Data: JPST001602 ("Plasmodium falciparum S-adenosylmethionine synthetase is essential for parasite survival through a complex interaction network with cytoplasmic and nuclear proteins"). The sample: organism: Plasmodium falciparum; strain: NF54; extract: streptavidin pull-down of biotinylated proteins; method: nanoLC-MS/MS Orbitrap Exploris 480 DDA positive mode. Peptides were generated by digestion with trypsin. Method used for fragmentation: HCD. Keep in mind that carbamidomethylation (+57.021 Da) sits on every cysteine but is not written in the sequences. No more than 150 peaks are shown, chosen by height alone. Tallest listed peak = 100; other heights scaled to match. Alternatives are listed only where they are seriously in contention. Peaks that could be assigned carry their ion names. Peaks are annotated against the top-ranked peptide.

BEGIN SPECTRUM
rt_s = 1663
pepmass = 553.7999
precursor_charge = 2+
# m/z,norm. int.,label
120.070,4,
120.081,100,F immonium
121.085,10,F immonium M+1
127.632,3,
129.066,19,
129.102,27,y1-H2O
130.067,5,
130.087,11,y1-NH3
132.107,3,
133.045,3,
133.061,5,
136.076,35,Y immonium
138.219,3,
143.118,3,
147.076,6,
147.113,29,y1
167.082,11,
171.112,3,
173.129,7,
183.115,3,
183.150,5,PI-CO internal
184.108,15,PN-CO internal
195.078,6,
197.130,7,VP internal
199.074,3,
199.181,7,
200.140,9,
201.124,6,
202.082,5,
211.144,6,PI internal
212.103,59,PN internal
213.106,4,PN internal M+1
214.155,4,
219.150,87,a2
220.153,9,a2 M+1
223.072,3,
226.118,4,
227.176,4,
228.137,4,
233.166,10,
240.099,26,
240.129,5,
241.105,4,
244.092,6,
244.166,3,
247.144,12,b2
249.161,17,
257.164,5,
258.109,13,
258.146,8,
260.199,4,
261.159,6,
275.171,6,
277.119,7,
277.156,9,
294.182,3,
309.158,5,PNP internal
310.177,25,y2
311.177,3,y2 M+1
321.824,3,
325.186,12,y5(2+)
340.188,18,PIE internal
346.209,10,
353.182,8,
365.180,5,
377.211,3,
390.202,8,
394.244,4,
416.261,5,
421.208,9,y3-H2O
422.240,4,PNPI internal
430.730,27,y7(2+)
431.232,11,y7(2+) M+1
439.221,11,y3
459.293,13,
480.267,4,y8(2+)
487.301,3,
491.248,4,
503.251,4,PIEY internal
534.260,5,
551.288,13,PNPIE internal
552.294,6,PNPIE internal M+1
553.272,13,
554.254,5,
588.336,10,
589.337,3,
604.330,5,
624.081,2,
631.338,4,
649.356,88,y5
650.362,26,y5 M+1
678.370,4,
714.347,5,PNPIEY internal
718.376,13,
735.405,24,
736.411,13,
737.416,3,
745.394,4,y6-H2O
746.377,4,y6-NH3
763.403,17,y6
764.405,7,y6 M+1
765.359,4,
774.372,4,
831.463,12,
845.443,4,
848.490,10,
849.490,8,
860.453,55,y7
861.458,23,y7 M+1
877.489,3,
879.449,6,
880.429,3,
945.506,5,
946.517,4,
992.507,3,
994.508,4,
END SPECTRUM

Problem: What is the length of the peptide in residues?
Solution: 9 residues.

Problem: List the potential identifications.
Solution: FVPNPIEYK [99%]

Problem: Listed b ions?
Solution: b2.

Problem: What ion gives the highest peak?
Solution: Peak at m/z 120.081, assigned F immonium: the immonium ion of phenylalanine.